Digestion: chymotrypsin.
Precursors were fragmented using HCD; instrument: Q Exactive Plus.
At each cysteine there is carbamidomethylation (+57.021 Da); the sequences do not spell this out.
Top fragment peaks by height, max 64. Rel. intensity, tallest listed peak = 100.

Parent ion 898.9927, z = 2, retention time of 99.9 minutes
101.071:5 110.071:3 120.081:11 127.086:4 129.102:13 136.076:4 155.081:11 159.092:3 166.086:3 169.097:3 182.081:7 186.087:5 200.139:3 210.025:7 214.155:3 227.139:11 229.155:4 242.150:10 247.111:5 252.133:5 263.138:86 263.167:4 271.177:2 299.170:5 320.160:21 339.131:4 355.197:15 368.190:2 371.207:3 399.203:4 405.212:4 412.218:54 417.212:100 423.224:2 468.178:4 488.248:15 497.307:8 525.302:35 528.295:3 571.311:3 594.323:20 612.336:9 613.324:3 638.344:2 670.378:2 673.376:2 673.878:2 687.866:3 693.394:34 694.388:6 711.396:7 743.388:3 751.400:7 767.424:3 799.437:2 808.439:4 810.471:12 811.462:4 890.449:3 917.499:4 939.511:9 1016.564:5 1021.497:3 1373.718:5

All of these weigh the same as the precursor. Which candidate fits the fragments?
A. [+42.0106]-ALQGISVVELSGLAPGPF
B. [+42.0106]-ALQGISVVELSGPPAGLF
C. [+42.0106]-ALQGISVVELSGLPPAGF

The answer is A, [+42.0106]-ALQGISVVELSGLAPGPF.

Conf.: confident
Matched peaks:
101.071 Imm-Q
120.081 Imm-F
127.086 internal PG-CO
155.081 internal PG
166.086 y1
169.097 internal AP
186.087 internal QG
214.155 internal LQ-CO
227.139 b2
242.150 internal LQ
252.133 internal PGP
263.138 y2
299.170 internal LQG
320.160 y3
355.197 b3
399.203 y4-H2O
412.218 b4
417.212 y4
488.248 y5
497.307 a5
525.302 b5
594.323 b6-H2O
612.336 b6
693.394 b7-H2O
711.396 b7
810.471 b8
939.511 b9